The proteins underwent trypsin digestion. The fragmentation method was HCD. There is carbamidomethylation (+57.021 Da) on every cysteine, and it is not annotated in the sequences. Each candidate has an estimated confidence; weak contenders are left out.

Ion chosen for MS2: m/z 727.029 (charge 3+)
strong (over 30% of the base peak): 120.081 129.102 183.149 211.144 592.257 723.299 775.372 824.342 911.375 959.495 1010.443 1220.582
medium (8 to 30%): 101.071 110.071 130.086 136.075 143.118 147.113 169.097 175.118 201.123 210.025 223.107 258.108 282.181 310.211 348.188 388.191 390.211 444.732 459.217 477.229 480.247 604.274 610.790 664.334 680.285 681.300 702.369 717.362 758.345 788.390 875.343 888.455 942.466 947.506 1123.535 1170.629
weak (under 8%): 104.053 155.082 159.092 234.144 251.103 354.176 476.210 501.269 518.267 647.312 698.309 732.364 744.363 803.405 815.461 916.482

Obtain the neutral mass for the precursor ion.
The value is 2178.065 Da, the product of (m/z − 1.00728) and 3.

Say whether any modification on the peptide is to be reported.
Yes. Present: carbamylation on the N-terminus.

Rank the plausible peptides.
(+43.01)-KFAQEQIAPLVSTMDENSK [0.99]

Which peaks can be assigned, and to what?
147.11 y1 +K; 234.14 y2 +S; 348.19 y3 +N; 477.23 y4 +E; 592.26 y5 +D; 723.30 y6 +M; 824.34 y7 +T; 911.38 y8 +S; 1010.44 y9 +V; 1123.54 y10 +L; 1220.58 y11 +P; 610.79 y11++; 390.21 b3 +(+43.01)-KFA; 518.27 b4 +Q; 647.31 b5 +E; 775.37 b6 +Q; 388.19 b6++; 888.46 b7 +I; 444.73 b7++; 959.50 b8 +A; 480.25 b8++; 129.10 y1-H2O; 130.09 y1-NH3; 459.22 y4-H2O; 758.35 b6-NH3; 942.47 b8-NH3; 169.10 internal AP; 183.15 internal PL-CO; 211.14 internal PL; 258.11 internal QE; 282.18 internal IAP; 310.21 internal PLV; 476.21 internal FAQE; 101.07 imm(Q); 104.05 imm(M); 120.08 imm(F)

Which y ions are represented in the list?
y1, y2, y3, y4, y5, y6, y7, y8, y9, y10 and y11.